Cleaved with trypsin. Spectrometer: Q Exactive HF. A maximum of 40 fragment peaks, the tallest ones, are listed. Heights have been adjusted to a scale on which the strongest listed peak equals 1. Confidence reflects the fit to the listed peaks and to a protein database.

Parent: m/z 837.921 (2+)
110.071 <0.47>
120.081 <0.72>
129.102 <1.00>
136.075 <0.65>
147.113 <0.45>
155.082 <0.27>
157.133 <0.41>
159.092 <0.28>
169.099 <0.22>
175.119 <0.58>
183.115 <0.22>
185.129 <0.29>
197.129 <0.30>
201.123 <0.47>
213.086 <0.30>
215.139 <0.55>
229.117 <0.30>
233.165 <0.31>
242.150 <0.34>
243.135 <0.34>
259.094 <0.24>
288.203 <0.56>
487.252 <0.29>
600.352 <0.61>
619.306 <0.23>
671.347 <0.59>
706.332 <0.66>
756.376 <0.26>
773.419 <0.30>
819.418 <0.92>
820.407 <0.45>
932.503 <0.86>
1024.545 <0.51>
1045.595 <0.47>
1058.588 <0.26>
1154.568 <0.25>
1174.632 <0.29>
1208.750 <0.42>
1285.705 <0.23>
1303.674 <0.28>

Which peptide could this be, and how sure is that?
ELEEELLLSSEDLR, probable, 90%

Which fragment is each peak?
175.12,y1 +R
288.20,y2 +L
619.31,y5 +SED
706.33,y6 +S
819.42,y7 +L
932.50,y8 +L
1045.60,y9 +L
1174.63,y10 +E
1303.67,y11 +E
243.14,b2 +EL
215.14,a2